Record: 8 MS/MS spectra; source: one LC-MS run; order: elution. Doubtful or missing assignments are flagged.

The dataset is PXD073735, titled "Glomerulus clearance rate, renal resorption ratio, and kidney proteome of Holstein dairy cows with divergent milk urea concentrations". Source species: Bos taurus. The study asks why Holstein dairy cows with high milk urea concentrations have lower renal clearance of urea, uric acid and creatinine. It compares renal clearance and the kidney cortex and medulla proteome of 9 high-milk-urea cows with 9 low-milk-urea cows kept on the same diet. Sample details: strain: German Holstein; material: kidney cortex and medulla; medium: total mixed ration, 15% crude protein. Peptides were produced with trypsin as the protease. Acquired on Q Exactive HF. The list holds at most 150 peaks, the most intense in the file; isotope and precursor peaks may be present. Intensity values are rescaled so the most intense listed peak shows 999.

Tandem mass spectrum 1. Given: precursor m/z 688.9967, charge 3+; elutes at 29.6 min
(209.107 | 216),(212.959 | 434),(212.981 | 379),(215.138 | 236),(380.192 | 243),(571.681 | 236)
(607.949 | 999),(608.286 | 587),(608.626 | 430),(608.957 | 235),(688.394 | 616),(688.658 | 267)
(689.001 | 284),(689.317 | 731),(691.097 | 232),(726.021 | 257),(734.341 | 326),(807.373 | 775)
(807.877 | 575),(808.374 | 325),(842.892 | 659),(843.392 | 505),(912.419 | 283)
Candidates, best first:
1) LEHAFC[Propionamide]TETRPYNQGAR with an M+1 precursor	toss-up, 60%
2) another sequence or form	toss-up, 40%
Neutral mass: 2063.968 Da (M+1 peak)
Matched peaks: 607.949 -> y15^3; 807.373 -> y13^2; 842.892 -> y14^2; 608.286 -> y15^3+i; 807.877 -> y13^2+i; 843.392 -> y14^2+i; 608.626 -> y15^3+2i; 808.374 -> y13^2+2i; 688.658 -> p^3; 380.192 -> b3; 215.138 -> a2; 608.957 -> y15^3+3i

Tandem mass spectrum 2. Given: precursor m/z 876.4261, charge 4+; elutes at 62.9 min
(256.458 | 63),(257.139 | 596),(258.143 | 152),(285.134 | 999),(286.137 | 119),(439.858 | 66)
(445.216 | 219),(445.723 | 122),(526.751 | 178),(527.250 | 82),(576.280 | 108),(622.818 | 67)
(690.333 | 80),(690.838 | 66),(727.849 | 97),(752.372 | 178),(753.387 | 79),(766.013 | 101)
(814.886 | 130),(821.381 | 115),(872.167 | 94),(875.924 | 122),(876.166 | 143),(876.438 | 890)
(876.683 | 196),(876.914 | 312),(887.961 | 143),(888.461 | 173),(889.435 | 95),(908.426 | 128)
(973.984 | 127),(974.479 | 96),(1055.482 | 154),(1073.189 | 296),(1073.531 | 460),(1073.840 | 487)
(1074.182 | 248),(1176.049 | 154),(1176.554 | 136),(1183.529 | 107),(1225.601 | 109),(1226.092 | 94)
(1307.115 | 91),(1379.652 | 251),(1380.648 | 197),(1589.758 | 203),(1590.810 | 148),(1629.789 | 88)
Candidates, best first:
1) HFPEAGIHYVDSTTGDGKPLPVQFSGNC[Propionamide]SLEK with an M+1 precursor	very likely, 90%
Formula: C155H233N41O50S
Explained intensity: 61%
Neutral mass: 3501.675 Da (M+1 peak)
Matched peaks: 285.134 -> b2; 257.139 -> a2; 1073.531 -> y30^3+i; 1073.189 -> y30^3; 1379.652 -> y12; 445.216 -> b8^2; 1380.648 -> y12+i; 752.372 -> b7; 526.751 -> b9^2; 888.461 -> y16^2+i; 1055.482 -> y9; 1176.049 -> y22^2; 258.143 -> y2-H2O; 887.961 -> y16^2; 1176.554 -> y22^2+i; 908.426 -> y8; 973.984 -> y18^2; 286.137 -> b2+i; 821.381 -> y7; 1225.601 -> y23^2; 576.280 -> b10^2; 1183.529 -> y10; 727.849 -> b13^2; 974.479 -> y18^2+i; 889.435 -> b8; 1307.115 -> y24^2; 527.250 -> b9^2+i; 690.333 -> y12^2; 690.838 -> y12^2+i

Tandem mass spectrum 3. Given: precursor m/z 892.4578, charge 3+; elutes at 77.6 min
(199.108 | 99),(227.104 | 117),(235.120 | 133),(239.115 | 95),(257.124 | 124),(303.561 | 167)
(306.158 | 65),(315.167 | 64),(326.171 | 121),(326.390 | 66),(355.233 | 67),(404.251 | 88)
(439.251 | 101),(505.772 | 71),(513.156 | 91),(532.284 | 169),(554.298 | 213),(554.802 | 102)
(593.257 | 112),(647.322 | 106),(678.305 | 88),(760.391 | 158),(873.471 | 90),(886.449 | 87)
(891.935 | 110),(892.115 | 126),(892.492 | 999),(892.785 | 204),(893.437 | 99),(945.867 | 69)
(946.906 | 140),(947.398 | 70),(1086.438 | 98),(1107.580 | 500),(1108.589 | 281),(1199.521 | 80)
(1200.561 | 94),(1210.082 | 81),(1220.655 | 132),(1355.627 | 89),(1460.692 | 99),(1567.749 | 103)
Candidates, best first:
1) TC[Propionamide]EEHQLC[Propionamide]VVAVLPHILDTGAAGR with an M+1 precursor	very likely, 90%
Formula: C114H188N34O36S2
Explained intensity: 47%
Neutral mass: 2674.352 Da (M+1 peak)
Matched peaks: 1107.580 -> y11; 1108.589 -> y11+i; 554.298 -> y11^2; 532.284 -> y6; 760.391 -> y8; 235.120 -> internal PH; 1220.655 -> y12; 892.115 -> p^3; 257.124 -> internal GAAG; 593.257 -> b9^2; 647.322 -> y7; 1567.749 -> b13; 554.802 -> y11^2+i; 1086.438 -> b8; 873.471 -> y9; 1355.627 -> b11; 678.305 -> b11^2; 886.449 -> p-NH3^3; 505.772 -> y10^2

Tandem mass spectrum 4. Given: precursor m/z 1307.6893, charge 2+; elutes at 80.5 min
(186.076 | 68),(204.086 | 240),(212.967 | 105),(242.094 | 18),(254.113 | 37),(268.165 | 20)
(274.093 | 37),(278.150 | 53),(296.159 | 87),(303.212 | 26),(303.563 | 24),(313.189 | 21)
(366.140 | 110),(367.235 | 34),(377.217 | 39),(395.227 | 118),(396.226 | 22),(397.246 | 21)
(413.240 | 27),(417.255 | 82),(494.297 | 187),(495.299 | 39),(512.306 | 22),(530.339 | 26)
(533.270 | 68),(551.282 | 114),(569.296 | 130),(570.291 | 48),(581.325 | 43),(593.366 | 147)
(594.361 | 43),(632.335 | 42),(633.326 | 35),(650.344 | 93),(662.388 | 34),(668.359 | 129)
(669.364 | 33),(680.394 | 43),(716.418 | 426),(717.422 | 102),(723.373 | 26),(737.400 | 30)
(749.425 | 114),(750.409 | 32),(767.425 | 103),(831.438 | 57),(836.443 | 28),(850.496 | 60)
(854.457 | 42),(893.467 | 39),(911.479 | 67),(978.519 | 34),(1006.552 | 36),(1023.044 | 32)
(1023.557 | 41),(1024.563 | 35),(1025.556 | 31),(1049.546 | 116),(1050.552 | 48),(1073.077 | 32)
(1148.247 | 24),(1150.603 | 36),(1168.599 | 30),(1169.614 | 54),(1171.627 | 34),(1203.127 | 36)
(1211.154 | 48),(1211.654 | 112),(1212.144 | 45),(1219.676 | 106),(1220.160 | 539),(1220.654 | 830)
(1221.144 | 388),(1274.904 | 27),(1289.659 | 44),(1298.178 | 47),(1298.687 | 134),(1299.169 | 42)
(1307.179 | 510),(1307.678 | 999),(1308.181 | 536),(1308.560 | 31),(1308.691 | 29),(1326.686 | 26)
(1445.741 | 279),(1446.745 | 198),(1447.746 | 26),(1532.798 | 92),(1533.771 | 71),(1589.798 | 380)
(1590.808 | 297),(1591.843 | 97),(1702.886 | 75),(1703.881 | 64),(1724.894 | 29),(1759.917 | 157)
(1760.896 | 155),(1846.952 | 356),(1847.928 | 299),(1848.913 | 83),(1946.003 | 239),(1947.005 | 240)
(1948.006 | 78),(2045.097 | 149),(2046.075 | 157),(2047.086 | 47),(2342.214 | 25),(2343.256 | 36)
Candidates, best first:
1) SSPPTVVVSGIGSPEGIAFDWINKR with an M+1 precursor	near certain, 99%
Formula: C118H185N31O36
Explained intensity: 75%
Neutral mass: 2613.364 Da (M+1 peak)
Matched peaks: 1307.678 -> p^2+i; 1220.654 -> y23^2+i; 1220.160 -> y23^2; 1308.181 -> p^2+2i; 1307.179 -> p^2; 716.418 -> y5; 1589.798 -> y14; 1846.952 -> y17; 1590.808 -> y14+i; 1445.741 -> y12; 1947.005 -> y18+i; 1946.003 -> y18; 1446.745 -> y12+i; 494.297 -> internal PPTVV; 1759.917 -> y16; 2045.097 -> y19; 593.366 -> internal PPTVVV; 1298.687 -> p-NH3^2; 569.296 -> b6; 668.359 -> b7; 395.227 -> internal PPTV; 1049.546 -> y8; 749.425 -> b8-H2O; 551.282 -> b6-H2O; 1211.654 -> y23-NH3^2; 1219.676 -> y10; 767.425 -> b8; 717.422 -> y5+i; 650.344 -> b7-H2O; 1532.798 -> y13; 296.159 -> internal PPT; 417.255 -> y3; 1948.006 -> y18+2i; 1702.886 -> y15; 911.479 -> b10; 1703.881 -> y15+i; 831.438 -> y6; 278.150 -> internal PPT-H2O; 1211.154 -> y23-H2O^2; 1050.552 -> y8+i; 1298.178 -> p-H2O^2; 854.457 -> b9; 495.299 -> internal PPTVV+i; 893.467 -> b10-H2O; 254.113 -> b3-H2O; 1150.603 -> b13-H2O; 1006.552 -> b11-H2O; 1171.627 -> y22^2; 978.519 -> y7; 669.364 -> b7+i; 1023.044 -> y19^2; 1168.599 -> b13; 1308.691 -> p^2+3i; 836.443 -> b9-H2O; 723.373 -> y12^2; 303.212 -> y2; 1447.746 -> y12+2i; 530.339 -> y4; 2342.214 -> y22; 397.246 -> internal PTVV

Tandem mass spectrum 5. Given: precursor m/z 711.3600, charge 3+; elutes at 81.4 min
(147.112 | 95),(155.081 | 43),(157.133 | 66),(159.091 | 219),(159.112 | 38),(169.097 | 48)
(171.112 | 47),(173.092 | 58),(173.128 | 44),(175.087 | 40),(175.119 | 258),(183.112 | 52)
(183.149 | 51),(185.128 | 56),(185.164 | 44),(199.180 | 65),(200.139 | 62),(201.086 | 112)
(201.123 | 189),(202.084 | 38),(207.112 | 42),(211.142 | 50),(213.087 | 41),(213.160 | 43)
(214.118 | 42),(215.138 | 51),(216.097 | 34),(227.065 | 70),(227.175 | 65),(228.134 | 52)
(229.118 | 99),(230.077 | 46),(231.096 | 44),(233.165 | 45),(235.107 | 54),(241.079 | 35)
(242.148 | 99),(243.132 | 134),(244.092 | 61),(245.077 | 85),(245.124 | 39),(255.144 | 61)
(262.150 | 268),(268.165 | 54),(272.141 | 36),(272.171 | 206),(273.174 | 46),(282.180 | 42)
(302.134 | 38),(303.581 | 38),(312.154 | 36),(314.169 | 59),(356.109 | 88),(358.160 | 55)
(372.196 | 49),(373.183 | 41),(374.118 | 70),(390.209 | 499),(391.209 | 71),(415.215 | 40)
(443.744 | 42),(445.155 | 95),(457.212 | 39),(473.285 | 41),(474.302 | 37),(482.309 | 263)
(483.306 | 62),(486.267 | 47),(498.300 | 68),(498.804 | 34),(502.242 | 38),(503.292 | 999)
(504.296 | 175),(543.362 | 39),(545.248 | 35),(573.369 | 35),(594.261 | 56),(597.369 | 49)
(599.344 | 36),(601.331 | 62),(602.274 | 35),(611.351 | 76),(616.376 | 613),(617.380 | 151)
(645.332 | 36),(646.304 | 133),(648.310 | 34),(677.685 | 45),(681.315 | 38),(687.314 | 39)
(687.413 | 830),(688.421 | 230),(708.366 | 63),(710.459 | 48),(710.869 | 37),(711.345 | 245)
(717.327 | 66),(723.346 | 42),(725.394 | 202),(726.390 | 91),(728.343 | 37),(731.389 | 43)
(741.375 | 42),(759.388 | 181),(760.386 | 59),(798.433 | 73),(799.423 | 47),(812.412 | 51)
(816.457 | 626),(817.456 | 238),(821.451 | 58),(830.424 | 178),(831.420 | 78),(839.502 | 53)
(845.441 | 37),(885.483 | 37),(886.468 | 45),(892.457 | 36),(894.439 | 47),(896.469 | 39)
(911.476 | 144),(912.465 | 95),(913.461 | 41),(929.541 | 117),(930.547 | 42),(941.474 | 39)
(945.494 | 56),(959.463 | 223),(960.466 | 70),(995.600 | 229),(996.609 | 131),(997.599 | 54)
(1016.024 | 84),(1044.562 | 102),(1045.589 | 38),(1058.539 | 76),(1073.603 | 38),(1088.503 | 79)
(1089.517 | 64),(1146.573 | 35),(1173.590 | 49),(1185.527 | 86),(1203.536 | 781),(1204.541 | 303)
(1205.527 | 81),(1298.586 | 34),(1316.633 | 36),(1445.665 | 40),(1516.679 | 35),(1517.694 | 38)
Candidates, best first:
1) IN[Deamidated]SVSSGLAEEDLEAILQSR	very likely, 95%
Formula: C89H150N24O36
Error: -2.9 ppm
Explained intensity: 63%
Neutral mass: 2131.058 Da
Matched peaks: 503.292 -> y4; 687.413 -> y6; 1203.536 -> b12; 816.457 -> y7; 616.376 -> y5; 390.209 -> y3; 1204.541 -> b12+i; 262.150 -> y2; 175.119 -> y1; 817.456 -> y7+i; 688.421 -> y6+i; 959.463 -> b10; 201.123 -> a2; 759.388 -> b8; 830.424 -> b9; 504.296 -> y4+i; 617.380 -> y5+i; 243.132 -> internal LE; 646.304 -> b7; 929.541 -> y8; 201.086 -> internal AE; 1044.562 -> y9; 242.148 -> internal LQ; 229.118 -> b2; 445.155 -> internal AEED; 356.109 -> internal EED-H2O; 1185.527 -> b12-H2O; 245.077 -> internal ED; 1088.503 -> b11; 831.420 -> b9+i; 391.209 -> y3+i; 960.466 -> b10+i; 227.065 -> internal ED-H2O; 374.118 -> internal EED; 157.133 -> internal LA-CO; 227.175 -> internal IL; 199.180 -> internal IL-CO; 314.169 -> internal LAE; 760.386 -> b8+i; 173.092 -> internal AE-CO; 185.128 -> internal LA; 358.160 -> internal EDL; 215.138 -> internal LE-CO; 812.412 -> b9-H2O; 372.196 -> y3-H2O; 486.267 -> y4-NH3; 171.112 -> internal GL; 799.423 -> y7-NH3; 731.389 -> a8; 741.375 -> b8-H2O; 930.547 -> y8+i; 373.183 -> y3-NH3; 1445.665 -> b14; 415.215 -> b4; 245.124 -> y2-NH3; 302.134 -> internal N[Deamidated]SV; 1316.633 -> b13; 599.344 -> y5-NH3; 216.097 -> internal QS

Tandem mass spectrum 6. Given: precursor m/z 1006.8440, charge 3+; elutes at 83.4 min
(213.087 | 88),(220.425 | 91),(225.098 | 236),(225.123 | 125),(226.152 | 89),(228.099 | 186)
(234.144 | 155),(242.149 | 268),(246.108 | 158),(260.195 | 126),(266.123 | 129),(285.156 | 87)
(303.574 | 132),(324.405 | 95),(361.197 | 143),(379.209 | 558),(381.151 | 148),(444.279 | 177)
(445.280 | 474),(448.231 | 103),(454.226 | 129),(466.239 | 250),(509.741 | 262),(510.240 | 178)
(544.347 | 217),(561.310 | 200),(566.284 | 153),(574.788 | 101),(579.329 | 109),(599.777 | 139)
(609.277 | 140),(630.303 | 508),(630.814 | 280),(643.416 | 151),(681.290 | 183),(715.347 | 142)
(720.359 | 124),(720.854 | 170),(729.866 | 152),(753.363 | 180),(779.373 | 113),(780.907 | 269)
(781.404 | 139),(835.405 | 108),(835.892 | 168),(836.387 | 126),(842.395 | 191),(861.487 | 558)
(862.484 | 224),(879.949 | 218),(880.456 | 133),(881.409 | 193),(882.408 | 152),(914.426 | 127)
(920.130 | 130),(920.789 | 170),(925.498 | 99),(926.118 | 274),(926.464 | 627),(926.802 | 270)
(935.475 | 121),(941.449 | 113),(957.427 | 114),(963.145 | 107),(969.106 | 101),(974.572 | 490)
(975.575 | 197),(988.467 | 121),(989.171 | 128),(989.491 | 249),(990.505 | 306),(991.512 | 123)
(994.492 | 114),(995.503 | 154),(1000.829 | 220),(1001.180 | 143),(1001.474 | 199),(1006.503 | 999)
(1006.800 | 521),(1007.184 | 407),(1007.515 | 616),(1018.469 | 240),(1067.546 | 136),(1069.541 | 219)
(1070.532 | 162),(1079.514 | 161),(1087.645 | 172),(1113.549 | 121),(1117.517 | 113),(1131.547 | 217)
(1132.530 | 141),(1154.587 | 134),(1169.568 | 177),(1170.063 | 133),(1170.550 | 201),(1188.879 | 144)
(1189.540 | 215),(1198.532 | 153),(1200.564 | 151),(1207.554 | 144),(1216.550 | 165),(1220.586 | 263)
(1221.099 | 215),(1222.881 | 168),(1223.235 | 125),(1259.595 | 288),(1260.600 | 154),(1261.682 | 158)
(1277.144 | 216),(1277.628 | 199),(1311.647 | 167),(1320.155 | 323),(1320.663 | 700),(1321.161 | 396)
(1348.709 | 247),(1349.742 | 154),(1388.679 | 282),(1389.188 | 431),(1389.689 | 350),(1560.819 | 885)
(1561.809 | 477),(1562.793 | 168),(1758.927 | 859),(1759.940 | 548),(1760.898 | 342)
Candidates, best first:
1) IQHSITAQDHQPTPDSC[Propionamide]IISMVVGQLK with an M+1 precursor	near certain, 99%
Formula: C129H213N37O42S2
Explained intensity: 53%
Neutral mass: 3017.510 Da (M+1 peak)
Matched peaks: 1006.503 -> p^3; 1560.819 -> y14; 1758.927 -> y16; 1320.663 -> y24^2+i; 379.209 -> b3; 861.487 -> y8; 1759.940 -> y16+i; 630.303 -> b11^2; 974.572 -> y9; 445.280 -> y4; 1389.188 -> y25^2+i; 1321.161 -> y24^2+2i; 1389.689 -> y25^2+2i; 1320.155 -> y24^2; 1259.595 -> b11; 1388.679 -> y25^2; 780.907 -> y14^2; 242.149 -> b2; 466.239 -> b4; 1348.709 -> y12; 225.098 -> internal HS; 862.484 -> y8+i; 1000.829 -> p-NH3^3; 879.949 -> y16^2; 1131.547 -> b10; 544.347 -> y5; 561.310 -> b5-H2O; 975.575 -> y9+i; 1169.568 -> y21^2; 1087.645 -> y10; 720.854 -> b13-NH3^2; 1311.647 -> y24-NH3^2; 1261.682 -> y11; 995.503 -> b9+i; 1260.600 -> b11+i; 566.284 -> b10^2; 643.416 -> y6; 381.151 -> internal QDH; 361.197 -> b3-H2O; 781.404 -> y14^2+i; 1170.063 -> y21^2+i; 880.456 -> y16^2+i; 266.123 -> internal QH; 260.195 -> y2; 225.123 -> b2-NH3; 720.359 -> b13-H2O^2; 1113.549 -> b10-H2O; 935.475 -> y17-NH3^2; 957.427 -> b17-NH3^2; 994.492 -> b9; 579.329 -> b5; 835.405 -> b15^2; 448.231 -> b4-H2O; 213.087 -> internal PD; 285.156 -> internal VGQ

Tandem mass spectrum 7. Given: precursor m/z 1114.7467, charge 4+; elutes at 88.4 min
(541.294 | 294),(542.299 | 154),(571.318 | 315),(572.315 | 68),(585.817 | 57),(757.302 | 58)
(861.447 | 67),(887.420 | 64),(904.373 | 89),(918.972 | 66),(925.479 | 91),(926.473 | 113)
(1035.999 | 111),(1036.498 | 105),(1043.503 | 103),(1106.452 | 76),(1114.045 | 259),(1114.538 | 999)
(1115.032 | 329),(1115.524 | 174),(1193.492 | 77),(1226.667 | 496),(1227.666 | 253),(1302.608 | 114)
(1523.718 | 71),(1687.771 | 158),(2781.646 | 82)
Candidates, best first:
1) TM[Oxidation]GHQWYWSYEYTDYEDLSFDSYMIPTSELKPGELR with an M+2 precursor	long shot, 25%
2) TMGHQWYWSYEYTDYEDLSFDSYM[Oxidation]IPTSELKPGELR with an M+2 precursor	long shot, 20%
3) TMGHQWYW[Oxidation]SYEYTDYEDLSFDSYMIPTSELKPGELR with an M+2 precursor	long shot, 5%
4) another sequence or form	toss-up, 50%
Neutral mass: 4454.958 Da (M+2 peak)
Matched peaks (top candidate): 1226.667 -> y11; 571.318 -> y5; 1227.666 -> y11+i; 1193.492 -> b9; 1106.452 -> b8; 757.302 -> b6

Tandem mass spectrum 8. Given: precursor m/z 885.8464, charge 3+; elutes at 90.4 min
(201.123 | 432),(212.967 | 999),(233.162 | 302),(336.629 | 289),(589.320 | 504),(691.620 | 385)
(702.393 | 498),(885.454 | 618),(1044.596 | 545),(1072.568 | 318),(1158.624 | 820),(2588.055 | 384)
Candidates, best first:
1) FLVGNQLSLADIILLQTILALEEK with an M+1 precursor	toss-up, 40%
2) FLVGN[Deamidated]QLSLADIILLQTILALEEK	long shot, 15%
3) another sequence or form	toss-up, 45%
Neutral mass: 2654.517 Da (M+1 peak)
Matched peaks (top candidate): 1158.624 -> b11; 1044.596 -> y9; 589.320 -> y5; 702.393 -> y6; 201.123 -> internal LS; 233.162 -> a2